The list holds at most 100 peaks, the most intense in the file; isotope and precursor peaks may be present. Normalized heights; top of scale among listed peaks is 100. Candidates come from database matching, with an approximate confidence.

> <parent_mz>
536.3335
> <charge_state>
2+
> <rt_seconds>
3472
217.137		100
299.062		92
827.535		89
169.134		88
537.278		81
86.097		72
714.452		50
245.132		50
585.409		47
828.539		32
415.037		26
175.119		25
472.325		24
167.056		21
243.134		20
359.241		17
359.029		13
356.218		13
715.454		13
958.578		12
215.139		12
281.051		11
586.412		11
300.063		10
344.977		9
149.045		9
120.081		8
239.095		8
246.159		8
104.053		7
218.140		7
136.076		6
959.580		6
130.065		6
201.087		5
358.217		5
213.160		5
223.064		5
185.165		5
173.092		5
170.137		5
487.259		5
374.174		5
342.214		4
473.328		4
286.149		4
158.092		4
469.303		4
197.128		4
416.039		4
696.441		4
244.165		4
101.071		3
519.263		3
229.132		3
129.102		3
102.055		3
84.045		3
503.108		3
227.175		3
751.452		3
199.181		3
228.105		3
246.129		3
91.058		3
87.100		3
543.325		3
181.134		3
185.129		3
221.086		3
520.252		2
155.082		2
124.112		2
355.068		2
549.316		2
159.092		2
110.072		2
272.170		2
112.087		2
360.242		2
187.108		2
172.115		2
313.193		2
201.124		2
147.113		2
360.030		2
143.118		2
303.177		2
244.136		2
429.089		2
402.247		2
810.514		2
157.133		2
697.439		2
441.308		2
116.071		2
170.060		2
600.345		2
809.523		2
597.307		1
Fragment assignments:
a2	217.137
y7	827.535
immonium L/I	86.097
y6	714.452
b2	245.132
y5	585.409
y7 isotope	828.539
y1	175.119
y4	472.325
int. LE	243.134
y3	359.241
int. LEL	356.218
y6 isotope	715.454
y8	958.578
int. LE-28	215.139
y5 isotope	586.412
y2	246.159
immonium M	104.053
a2 isotope	218.140
y8 isotope	959.580
b3	358.217
b4	487.259
int. MLE	374.174
y3-17	342.214
y4 isotope	473.328
y1-17	158.092
int. LELI	469.303
y6-18	696.441
y2-17	229.132
immonium E	102.055
immonium E-18	84.045
int. LI	227.175
int. LI-28	199.181
immonium L/I isotope	87.100
int. LA	185.129
immonium R-17	112.087
y3 isotope	360.242
int. LE isotope	244.136
y7-17	810.514
int. LA-28	157.133
y6-18 isotope	697.439
b5	600.345
y7-18	809.523
Putative peptide: LMLELILAR
Reliability: very high
Elemental formula: C49H90N12O12S
Calculated monoisotopic mass: 1070.6522 Da
Error: +0.2 ppm
Order taken from the database: none

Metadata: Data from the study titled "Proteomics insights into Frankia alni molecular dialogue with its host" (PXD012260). Sampled organism(s): Frankia alni ACN14a. Conditions of this sample: strain: ACN14a. Proteins were digested with trypsin. The experiment used Q Exactive as its mass spectrometer.